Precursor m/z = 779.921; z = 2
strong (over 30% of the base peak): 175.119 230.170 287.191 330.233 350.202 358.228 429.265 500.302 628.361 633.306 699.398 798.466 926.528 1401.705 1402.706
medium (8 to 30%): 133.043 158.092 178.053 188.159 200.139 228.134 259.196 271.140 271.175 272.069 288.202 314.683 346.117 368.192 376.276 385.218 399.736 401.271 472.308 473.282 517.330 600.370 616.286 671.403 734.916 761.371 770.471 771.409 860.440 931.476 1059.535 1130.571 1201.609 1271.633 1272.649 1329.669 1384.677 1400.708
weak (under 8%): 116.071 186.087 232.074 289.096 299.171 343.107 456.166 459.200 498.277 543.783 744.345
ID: (+229.16)-GAAAQAVQC(+57.02)ANIR (99%)
Calculated monoisotopic mass: 1557.8248 Da
Observed mass: 1557.827 Da
Assignments: y1 = 175.119, y2 = 288.202, y4 = 473.282, y6 = 761.371, y7 = 860.440, y8 = 931.476, y9 = 1059.535, y10 = 1130.571, y11 = 1201.609, y12 = 1272.649, b1 = 287.191, b2 = 358.228, b3 = 429.265, b4 = 500.302, b5 = 628.361, b6 = 699.398, b7 = 798.466, b8 = 926.528, b11 = 1271.633, y1-NH3 = 158.092, y2-NH3 = 271.175, y3-NH3 = 385.218, y5-NH3 = 616.286, y6-NH3 = 744.345, a1 = 259.196, a2 = 330.233, a3 = 401.271, a4 = 472.308, a5 = 600.370, a6 = 671.403, a7 = 770.471, parent-NH3²⁺ = 771.409, int. AN = 186.087, int. VQ-CO = 200.139, int. VQ = 228.134, int. C(+57.02)A = 232.074, int. AAQ = 271.140, int. QC(+57.02) = 289.096, int. QAV = 299.171, int. C(+57.02)AN = 346.117, int. AVQC(+57.02) = 459.200, imm(C(cam)) = 133.043, tag ion = 230.170

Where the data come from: The digesting enzyme was trypsin.